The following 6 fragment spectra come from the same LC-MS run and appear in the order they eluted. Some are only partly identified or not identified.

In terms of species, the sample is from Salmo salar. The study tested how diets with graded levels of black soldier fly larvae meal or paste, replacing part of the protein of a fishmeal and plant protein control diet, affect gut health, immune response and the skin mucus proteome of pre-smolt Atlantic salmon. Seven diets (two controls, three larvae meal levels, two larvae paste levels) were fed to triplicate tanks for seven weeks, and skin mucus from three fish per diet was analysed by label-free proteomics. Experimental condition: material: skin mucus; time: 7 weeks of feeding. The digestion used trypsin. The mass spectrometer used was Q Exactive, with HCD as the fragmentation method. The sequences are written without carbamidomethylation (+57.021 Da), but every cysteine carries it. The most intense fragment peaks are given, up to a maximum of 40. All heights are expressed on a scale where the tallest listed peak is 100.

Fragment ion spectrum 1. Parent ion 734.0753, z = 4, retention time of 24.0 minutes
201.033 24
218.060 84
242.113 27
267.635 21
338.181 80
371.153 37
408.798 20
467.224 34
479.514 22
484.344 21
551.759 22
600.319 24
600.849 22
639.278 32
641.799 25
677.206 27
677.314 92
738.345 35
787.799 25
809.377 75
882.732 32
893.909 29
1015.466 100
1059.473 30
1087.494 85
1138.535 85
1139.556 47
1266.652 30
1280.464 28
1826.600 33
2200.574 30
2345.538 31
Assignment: GCAPGSEVGSPFCAQCKGSGKAVGDEYR selected as M+2
Estimated confidence: 90%
Next best: -
PTMs: only the fixed ones; Precursor neutral mass: 2932.272 Da (M+2 peak); Order not shown by the fragments: G1-C2, A3-V8, G9-S10, P11-C16, G18-K21, G24-D25, Y27-R28
Peak assignments:
201.033 24 unassigned
218.060 84 b2+
242.113 27 int(PGS)
267.635 21 unassigned
338.181 80 y2+
371.153 37 unassigned
408.798 20 unassigned
467.224 34 y3+
479.514 22 unassigned
484.344 21 unassigned
551.759 22 unassigned
600.319 24 unassigned
600.849 22 unassigned
639.278 32 y5+
641.799 25 unassigned
677.206 27 unassigned
677.314 92 y18+++
738.345 35 y6+
787.799 25 unassigned
809.377 75 y7+
882.732 32 unassigned
893.909 29 unassigned
1015.466 100 y18++
1059.473 30 unassigned
1087.494 85 y20++
1138.535 85 y11+
1139.556 47 unassigned
1266.652 30 y12+
1280.464 28 unassigned
1826.600 33 unassigned
2200.574 30 unassigned
2345.538 31 unassigned

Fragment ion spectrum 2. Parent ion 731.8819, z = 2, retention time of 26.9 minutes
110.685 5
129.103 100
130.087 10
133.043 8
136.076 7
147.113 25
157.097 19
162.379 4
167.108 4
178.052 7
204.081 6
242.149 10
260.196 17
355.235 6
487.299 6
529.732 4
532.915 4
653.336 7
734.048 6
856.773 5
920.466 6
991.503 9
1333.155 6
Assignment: GVADKACNCLLLK selected as M+1
Estimated confidence: 90%
Next best: -
PTMs: only the fixed ones; Precursor neutral mass: 1461.749 Da (M+1 peak); Order not shown by the fragments: G1-V2, A3-K5, C7-L11
Peak assignments:
110.685 5 unassigned
129.103 100 a2+
130.087 10 y1-NH3+
133.043 8 Imm-C(cam)
136.076 7 unassigned
147.113 25 y1+
157.097 19 b2+
162.379 4 unassigned
167.108 4 unassigned
178.052 7 unassigned
204.081 6 unassigned
242.149 10 unassigned
260.196 17 y2+
355.235 6 unassigned
487.299 6 unassigned
529.732 4 unassigned
532.915 4 unassigned
653.336 7 y11++
734.048 6 unassigned
856.773 5 unassigned
920.466 6 y7+
991.503 9 y8+
1333.155 6 unassigned

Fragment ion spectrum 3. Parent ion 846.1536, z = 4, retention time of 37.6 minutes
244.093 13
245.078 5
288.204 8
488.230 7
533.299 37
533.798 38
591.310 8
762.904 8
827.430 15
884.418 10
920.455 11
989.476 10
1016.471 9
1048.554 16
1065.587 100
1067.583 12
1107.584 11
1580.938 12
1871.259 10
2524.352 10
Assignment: VKDQVEQQETNDQADEETLDPNQYFKIR selected as M+1
Estimated confidence: 60%
Next best: -
Precursor neutral mass: 3380.585 Da (M+1 peak)
Peak assignments:
244.093 13 int(DQ)
245.078 5 int(DE)
288.204 8 y2+
488.230 7 unassigned
533.299 37 y8++
533.798 38 y8++ M+1
591.310 8 unassigned
762.904 8 unassigned
827.430 15 b7+
884.418 10 unassigned
920.455 11 unassigned
989.476 10 unassigned
1016.471 9 unassigned
1048.554 16 y8-NH3+
1065.587 100 y8+
1067.583 12 unassigned
1107.584 11 unassigned
1580.938 12 unassigned
1871.259 10 unassigned
2524.352 10 unassigned

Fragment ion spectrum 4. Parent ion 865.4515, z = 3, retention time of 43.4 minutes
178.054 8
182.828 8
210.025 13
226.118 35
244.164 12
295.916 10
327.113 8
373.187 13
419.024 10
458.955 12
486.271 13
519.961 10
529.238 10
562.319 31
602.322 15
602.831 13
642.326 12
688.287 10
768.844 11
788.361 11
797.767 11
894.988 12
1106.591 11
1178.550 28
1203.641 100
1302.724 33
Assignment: LGYAGNTEPQFIVPSCIAIKESAK selected as M+1
Estimated confidence: 45%
Next best: IGYAGNTEPQFIVPSCIAIKESAK selected as M+1 (10%)
Precursor neutral mass: 2593.333 Da (M+1 peak)
Peak assignments (best match):
178.054 8 unassigned
182.828 8 unassigned
210.025 13 unassigned
226.118 35 int(PQ)
244.164 12 unassigned
295.916 10 unassigned
327.113 8 unassigned
373.187 13 int(PQF)
419.024 10 unassigned
458.955 12 unassigned
486.271 13 int(PQFI)
519.961 10 unassigned
529.238 10 unassigned
562.319 31 y5+
602.322 15 y11++
602.831 13 unassigned
642.326 12 int(PSCIAI)
688.287 10 unassigned
768.844 11 unassigned
788.361 11 b8-H2O+
797.767 11 unassigned
894.988 12 unassigned
1106.591 11 y10+
1178.550 28 b11+
1203.641 100 y11+
1302.724 33 y12+

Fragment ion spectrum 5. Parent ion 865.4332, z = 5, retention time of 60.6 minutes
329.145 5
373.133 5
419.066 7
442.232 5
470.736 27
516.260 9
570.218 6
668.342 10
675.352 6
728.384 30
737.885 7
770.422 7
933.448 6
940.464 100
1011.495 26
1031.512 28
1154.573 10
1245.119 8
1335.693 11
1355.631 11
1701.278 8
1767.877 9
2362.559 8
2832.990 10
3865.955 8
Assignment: AFAADKAVQELAQEDFVMLNLIHETSDPNLAPDGHYVPR selected as M+1
Estimated confidence: 60%
Next best: -
Precursor neutral mass: 4322.130 Da (M+1 peak)
Peak assignments:
329.145 5 int(AQE)
373.133 5 int(QED)
419.066 7 unassigned
442.232 5 int(QELA)
470.736 27 y8++
516.260 9 b10++
570.218 6 unassigned
668.342 10 y12++
675.352 6 b7+
728.384 30 y6+
737.885 7 unassigned
770.422 7 unassigned
933.448 6 unassigned
940.464 100 y8+
1011.495 26 y9+
1031.512 28 b10+
1154.573 10 unassigned
1245.119 8 y22++
1335.693 11 y12+
1355.631 11 unassigned
1701.278 8 unassigned
1767.877 9 unassigned
2362.559 8 unassigned
2832.990 10 unassigned
3865.955 8 unassigned

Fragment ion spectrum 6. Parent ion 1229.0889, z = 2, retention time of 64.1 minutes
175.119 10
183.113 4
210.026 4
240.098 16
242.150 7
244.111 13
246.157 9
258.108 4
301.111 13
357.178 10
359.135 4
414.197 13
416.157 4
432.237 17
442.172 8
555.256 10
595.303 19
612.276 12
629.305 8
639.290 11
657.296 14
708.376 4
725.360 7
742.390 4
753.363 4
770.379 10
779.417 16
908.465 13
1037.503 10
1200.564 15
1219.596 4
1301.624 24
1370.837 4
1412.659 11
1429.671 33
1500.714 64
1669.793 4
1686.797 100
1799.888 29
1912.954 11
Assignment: GWGDQLIWAQTYEEALYWAR selected as M+1
Estimated confidence: 98%
Next best: -
PTMs: none; Precursor neutral mass: 2456.163 Da (M+1 peak); Order not shown by the fragments: G1-W2, G3-D4
Peak assignments:
175.119 10 y1+
183.113 4 unassigned
210.026 4 unassigned
240.098 16 unassigned
242.150 7 int(QL)
244.111 13 b2+
246.157 9 y2+
258.108 4 unassigned
301.111 13 unassigned
357.178 10 int(DQL)
359.135 4 int(WGD)
414.197 13 int(GDQL)
416.157 4 b4+
432.237 17 y3+
442.172 8 unassigned
555.256 10 unassigned
595.303 19 y4+
612.276 12 unassigned
629.305 8 a6+
639.290 11 b6-H2O+
657.296 14 b6+
708.376 4 y5+
725.360 7 unassigned
742.390 4 a7+
753.363 4 b7-NH3+
770.379 10 b7+
779.417 16 y6+
908.465 13 y7+
1037.503 10 y8+
1200.564 15 y9+
1219.596 4 p-H2O++
1301.624 24 y10+
1370.837 4 unassigned
1412.659 11 y11-NH3+
1429.671 33 y11+
1500.714 64 y12+
1669.793 4 y13-NH3+
1686.797 100 y13+
1799.888 29 y14+
1912.954 11 y15+